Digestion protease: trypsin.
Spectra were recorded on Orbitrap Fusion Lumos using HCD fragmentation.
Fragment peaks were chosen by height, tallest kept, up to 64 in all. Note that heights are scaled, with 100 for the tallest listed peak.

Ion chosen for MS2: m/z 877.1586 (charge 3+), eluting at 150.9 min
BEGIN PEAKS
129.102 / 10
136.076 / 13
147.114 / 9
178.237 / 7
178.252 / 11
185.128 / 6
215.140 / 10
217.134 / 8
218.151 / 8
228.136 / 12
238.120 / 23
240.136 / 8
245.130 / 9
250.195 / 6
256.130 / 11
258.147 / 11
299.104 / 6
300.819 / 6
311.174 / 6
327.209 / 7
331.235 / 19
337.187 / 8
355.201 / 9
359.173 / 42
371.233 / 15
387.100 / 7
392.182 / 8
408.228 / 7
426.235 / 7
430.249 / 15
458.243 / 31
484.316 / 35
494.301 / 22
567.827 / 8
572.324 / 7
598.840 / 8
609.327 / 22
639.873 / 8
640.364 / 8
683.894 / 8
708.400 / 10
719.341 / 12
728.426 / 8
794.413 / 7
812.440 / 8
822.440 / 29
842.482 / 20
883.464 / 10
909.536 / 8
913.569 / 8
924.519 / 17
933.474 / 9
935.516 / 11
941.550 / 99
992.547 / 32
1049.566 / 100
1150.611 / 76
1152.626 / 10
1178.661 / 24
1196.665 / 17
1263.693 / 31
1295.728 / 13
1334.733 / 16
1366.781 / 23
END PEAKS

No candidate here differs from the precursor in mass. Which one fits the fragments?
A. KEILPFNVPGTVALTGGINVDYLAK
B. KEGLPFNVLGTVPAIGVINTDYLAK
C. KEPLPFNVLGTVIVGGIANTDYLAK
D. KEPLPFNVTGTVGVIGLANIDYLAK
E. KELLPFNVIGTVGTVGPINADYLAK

A

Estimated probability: 99%
Peak assignments: y10+ (1049.57); b8+ (941.55); y11+ (1150.61); internal-PFN (359.17); b4+ (484.32); y9+ (992.55); y12+ (1263.69); internal-PFNV (458.24); y7+ (822.44); b11-H2O+ (1178.66); b13+ (1366.78); internal-PGT-H2O (238.12); y5+ (609.33); y4+ (494.30); b7+ (842.48); y3+ (331.24); b8-NH3+ (924.52); b11+ (1196.67); y13+ (1334.73); b3+ (371.23); imm. Y (136.08); internal-IN (228.14); internal-PGT (256.13); y8+ (935.52); b2+ (258.15); internal-LT (215.14); y1-H2O+ (129.10); y6+ (708.40); y1+ (147.11); internal-PF (245.13); internal-VPGT (355.20); b13++ (683.89); b11++ (598.84); y2+ (218.15); b2-H2O+ (240.14); internal-PF-CO (217.13); internal-DYL (392.18); internal-PGTVA (426.24); internal-AL (185.13); internal-NVP (311.17)